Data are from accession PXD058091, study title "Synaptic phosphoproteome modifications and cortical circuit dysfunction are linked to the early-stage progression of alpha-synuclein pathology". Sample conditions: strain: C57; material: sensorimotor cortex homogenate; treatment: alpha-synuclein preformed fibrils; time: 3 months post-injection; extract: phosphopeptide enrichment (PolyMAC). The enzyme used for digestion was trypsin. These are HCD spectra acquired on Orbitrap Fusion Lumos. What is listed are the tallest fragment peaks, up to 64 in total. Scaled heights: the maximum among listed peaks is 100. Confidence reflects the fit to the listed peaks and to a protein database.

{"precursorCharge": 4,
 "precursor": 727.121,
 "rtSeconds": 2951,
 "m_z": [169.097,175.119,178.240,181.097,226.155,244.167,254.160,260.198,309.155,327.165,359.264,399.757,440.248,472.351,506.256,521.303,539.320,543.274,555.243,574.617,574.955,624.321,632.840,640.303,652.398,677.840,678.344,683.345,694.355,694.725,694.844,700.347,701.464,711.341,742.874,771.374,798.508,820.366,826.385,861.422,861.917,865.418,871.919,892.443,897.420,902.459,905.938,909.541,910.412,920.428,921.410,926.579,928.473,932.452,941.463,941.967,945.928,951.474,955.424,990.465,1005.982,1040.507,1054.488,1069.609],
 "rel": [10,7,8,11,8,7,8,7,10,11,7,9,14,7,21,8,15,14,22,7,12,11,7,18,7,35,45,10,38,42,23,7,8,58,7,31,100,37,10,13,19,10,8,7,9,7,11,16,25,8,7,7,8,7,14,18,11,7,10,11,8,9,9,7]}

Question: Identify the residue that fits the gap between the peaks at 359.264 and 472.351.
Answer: A residue mass of 113.084, that of leucine or isoleucine (L/I), matches the observed gap of 113.087.

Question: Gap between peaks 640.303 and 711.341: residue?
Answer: The gap comes to 71.038. The residue that fits is alanine (A), residue mass 71.037.

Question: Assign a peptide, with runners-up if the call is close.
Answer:
  RPEAEGAPGPERAS[Phospho]PGPTAAQPTQLVLK | 0.99

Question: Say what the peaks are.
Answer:
y7+	798.508
b7+	711.341
b16++	820.366
b16-H3PO4++	771.374
b18-H2O++	910.412
internal-PEAEGA	555.243
b20-H3PO4++ M+1	941.967
b6+	640.303
y8-NH3+	909.541
internal-PTQLV	539.320
b20-H3PO4++	941.463
internal-PTQL	440.248
internal-QPT	327.165
b12++	624.321
b19-H2O++	945.928
b20++	990.465
b19-H3PO4++	905.938
internal-AP	169.097
b9+	865.418
a7+	683.345
internal-QPT-H2O	309.155
y7++	399.757
b21++	1054.488
b2+	254.160
y6+	701.464
y4+	472.351
y2+	260.198
y3+	359.264
b15-H3PO4++	742.874
y8+	926.579

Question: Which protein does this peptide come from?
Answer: OTU domain-containing protein 7A (Otud7a, Q8R554), residues 698 to 725.

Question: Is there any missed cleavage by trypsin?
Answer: Yes, 1: after R12.

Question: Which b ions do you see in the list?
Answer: b2, b6, b7, b9, b12, b16, b20 and b21.